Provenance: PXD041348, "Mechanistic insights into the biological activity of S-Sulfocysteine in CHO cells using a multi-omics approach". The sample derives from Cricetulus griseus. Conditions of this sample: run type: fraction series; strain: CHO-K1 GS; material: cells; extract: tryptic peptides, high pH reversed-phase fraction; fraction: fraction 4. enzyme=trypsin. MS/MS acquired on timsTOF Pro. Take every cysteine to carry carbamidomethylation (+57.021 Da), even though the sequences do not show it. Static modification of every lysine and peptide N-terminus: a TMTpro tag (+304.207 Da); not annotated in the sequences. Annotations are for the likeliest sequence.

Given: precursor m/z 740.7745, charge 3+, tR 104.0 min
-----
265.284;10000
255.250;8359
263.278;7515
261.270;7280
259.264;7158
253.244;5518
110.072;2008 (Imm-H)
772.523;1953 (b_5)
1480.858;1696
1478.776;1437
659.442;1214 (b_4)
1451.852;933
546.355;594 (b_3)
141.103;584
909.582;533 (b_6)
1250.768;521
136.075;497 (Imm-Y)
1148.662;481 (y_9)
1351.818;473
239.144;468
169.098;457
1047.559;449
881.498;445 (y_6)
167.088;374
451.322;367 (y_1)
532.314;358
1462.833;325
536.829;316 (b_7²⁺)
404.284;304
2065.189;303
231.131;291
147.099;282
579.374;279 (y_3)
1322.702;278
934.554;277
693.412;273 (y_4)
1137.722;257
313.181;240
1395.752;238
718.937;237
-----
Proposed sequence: AVAILHYPAVTSNGAK
How sure: 90%
PTMs: only the fixed ones
Formula: C89[13C]14H168N22[15N]4O27
Monoisotopic mass: 2219.2923 Da
Error: +4.2 ppm
Share of listed intensity explained: 14%
Bonds covered: 9 of 15
Observed mass: 2219.302 Da